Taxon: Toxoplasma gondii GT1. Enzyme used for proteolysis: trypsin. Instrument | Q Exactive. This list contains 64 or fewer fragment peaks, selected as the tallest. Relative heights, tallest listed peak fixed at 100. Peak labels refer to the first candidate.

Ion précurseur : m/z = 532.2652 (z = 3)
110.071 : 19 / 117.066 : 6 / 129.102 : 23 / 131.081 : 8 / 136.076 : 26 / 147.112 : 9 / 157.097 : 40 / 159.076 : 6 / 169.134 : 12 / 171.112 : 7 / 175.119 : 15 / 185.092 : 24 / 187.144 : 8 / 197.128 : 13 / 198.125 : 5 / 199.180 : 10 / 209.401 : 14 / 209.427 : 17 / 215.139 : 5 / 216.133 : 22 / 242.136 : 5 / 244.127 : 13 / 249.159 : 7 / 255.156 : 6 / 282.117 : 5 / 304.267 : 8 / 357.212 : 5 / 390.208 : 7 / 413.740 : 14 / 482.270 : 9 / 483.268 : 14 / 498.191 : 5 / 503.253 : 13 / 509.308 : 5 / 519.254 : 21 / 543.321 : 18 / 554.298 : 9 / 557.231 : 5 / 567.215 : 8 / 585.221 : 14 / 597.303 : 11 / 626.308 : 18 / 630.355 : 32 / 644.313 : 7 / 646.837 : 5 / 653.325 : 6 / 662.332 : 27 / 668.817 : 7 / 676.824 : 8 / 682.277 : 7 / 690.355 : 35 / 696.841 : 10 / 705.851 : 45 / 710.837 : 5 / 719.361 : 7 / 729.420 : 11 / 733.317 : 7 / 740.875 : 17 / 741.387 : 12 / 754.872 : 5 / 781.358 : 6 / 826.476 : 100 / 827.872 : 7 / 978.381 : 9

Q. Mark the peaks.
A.
175.119 y1
543.321 y5
630.355 y6
729.420 y7
826.476 y8
413.740 y8^2
482.270 y9^2
554.298 y11^2
662.332 y13^2
705.851 y14^2
503.253 y15^3
185.092 b2
710.837 b15^2
653.325 y13-18^2
696.841 y14-18^2
157.097 a2
244.127 a3
169.134 internal PV-28
197.128 internal PV
282.117 internal GSH
110.071 imm H

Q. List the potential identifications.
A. SPSSEGSHPVSPATVR 0.99